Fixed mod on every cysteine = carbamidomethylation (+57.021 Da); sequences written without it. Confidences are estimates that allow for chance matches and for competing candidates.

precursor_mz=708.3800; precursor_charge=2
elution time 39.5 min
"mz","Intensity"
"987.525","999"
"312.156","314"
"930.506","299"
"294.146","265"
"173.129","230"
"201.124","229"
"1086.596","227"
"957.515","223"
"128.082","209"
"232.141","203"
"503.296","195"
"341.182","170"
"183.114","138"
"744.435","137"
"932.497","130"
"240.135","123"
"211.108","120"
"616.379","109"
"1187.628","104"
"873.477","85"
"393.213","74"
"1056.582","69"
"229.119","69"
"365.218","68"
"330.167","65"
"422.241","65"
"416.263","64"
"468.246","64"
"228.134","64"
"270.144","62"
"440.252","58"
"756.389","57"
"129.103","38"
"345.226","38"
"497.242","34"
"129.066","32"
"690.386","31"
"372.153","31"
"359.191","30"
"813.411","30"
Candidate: (ac)-SVTVGGEQISAIGR (prob. 0.99)
PTMs: acetylation on the N-terminus
Precursor error: +2.7 ppm
Protein: D-aminoacyl-tRNA deacylase 1 (DTD1, Q8TEA8)
Organism: Homo sapiens
Neutral mass: 1414.745 Da
Residues the ladder does not order: S1-V2, G13-R14
Ions assigned: y(2) (232.141), y(3) (345.226), y(4) (416.263), y(5) (503.296), y(6) (616.379), y(7) (744.435), y(8) (873.477), y(9) (930.506), y(10) (987.525), y(11) (1086.596), b(2) (229.119), b(3) (330.167), b(2)-H2O (211.108), b(3)-H2O (312.156), b(5)-H2O (468.246), a(2) (201.124), int(GGEQ) (372.153)

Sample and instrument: The sample under study is from Homo sapiens. Frag. method: HCD.